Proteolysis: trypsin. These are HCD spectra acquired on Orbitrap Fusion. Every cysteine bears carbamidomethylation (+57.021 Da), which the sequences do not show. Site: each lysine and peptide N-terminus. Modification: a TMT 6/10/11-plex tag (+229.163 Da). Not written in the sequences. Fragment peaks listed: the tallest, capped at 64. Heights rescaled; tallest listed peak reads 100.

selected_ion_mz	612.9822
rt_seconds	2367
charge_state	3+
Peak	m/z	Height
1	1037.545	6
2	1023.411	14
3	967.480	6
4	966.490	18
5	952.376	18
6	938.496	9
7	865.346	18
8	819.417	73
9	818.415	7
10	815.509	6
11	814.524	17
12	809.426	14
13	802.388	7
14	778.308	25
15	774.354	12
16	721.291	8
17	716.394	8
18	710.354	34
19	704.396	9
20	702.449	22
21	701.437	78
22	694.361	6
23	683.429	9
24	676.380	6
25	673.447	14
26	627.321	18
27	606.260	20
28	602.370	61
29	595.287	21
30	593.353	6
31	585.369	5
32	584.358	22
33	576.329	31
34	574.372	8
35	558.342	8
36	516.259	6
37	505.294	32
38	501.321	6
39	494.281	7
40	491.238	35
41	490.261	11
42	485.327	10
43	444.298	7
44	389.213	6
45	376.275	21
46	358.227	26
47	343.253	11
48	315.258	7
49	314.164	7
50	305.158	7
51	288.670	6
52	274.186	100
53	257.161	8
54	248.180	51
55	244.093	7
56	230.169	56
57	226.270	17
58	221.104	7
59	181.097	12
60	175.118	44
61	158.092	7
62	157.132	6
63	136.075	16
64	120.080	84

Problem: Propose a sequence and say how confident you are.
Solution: ITGTVLASSGDDGCVR - very high, 99%

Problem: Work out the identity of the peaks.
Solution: 158.092 [y1-NH3]; 175.118 [y1]; 230.169 [intact tag]; 257.161 [y2-NH3]; 274.186 [y2]; 315.258 [a1]; 343.253 [b1]; 444.298 [b2]; 491.238 [y4]; 501.321 [b3]; 574.372 [a4]; 584.358 [b4-H2O]; 602.370 [b4]; 606.260 [y5]; 673.447 [a5]; 683.429 [b5-H2O]; 701.437 [b5]; 721.291 [y6]; 778.308 [y7]; 814.524 [b6]; 865.346 [y8]; 952.376 [y9]; 1023.411 [y10]